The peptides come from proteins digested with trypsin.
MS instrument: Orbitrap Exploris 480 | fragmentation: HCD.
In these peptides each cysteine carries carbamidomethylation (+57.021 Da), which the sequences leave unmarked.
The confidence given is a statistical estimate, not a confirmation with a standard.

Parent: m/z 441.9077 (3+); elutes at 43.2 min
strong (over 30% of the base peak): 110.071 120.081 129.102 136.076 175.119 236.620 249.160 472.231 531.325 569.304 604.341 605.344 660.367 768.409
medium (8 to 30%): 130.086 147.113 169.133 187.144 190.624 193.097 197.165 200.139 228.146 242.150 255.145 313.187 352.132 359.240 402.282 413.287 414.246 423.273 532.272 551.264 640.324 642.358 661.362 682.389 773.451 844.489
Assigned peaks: {"129.102": "y1-H2O", "130.086": "y1-NH3", "136.076": "immonium Y", "147.113": "y1", "352.132": "int(MGY)", "402.282": "y3", "531.325": "y4", "551.264": "b5", "642.358": "y5-H2O", "660.367": "y5", "773.451": "y6", "844.489": "y7"}
Match: KMGYALEEVRK
Confidence in the match: almost certain
Also possible: n/a
Theoretical neutral mass: 1322.7017 Da
Mass error: -0.3 ppm
Explained intensity: 37%
Cleavages seen: 6 of 10
Order taken from the database: K1-Y4, V9-R10
Probable second peptide in the scan: RAPM(+15.99)PALPPAER/3 at m/z 441.24, with y1 175.119, b2 228.146, b4 472.231, y5 569.304, b6 640.324, y6 682.389